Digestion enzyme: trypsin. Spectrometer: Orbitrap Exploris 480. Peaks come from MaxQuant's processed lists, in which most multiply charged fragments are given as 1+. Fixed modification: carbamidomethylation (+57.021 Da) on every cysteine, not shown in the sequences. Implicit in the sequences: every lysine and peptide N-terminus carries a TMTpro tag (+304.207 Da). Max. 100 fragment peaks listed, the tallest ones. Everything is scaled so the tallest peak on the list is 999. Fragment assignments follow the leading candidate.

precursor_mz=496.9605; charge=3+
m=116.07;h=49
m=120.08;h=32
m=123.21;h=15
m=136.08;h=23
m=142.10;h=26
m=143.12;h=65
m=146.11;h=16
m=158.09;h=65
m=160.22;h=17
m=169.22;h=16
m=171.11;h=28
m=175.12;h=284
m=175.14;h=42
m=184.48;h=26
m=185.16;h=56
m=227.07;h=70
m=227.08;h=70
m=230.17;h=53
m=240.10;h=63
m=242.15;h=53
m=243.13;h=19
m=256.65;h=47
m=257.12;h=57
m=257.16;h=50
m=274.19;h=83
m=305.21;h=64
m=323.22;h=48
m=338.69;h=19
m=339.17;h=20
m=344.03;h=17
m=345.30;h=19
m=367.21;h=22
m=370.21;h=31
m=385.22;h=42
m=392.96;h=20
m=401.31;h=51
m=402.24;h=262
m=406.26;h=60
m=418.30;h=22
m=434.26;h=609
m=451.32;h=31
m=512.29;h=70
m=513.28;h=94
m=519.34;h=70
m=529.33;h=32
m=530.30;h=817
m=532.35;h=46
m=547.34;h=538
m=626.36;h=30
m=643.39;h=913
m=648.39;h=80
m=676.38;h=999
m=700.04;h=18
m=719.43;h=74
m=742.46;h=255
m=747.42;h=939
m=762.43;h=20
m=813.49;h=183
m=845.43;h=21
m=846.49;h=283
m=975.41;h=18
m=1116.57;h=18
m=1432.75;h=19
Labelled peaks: 175.12 (y1) | 274.19 (y2) | 402.24 (y3) | 530.30 (y4) | 643.39 (y5) | 742.46 (y6) | 813.49 (y7) | 434.26 (b1) | 547.34 (b2) | 676.38 (b3) | 747.42 (b4) | 846.49 (b5) | 158.09 (y1-NH3) | 257.16 (y2-NH3) | 385.22 (y3-NH3) | 512.29 (y4-H2O) | 513.28 (y4-NH3) | 626.36 (y5-NH3) | 529.33 (b2-H2O) | 406.26 (a1) | 519.34 (a2) | 648.39 (a3) | 719.43 (a4) | 143.12 (int(AV-CO)) | 171.11 (int(AV)) | 242.15 (int(IQ)) | 243.13 (int(LE)) | 257.12 (int(QQ)) | 370.21 (int(IQQ)) | 305.21 (tag ion)
Candidate: ELEAVIQQVR
Reliability: almost certain
PTMs: only the fixed ones; Monoisotopic mass: 1487.8632 Da; Precursor mass error: -2.4 ppm; Observed mass: 1487.860 Da; Order taken from the database: none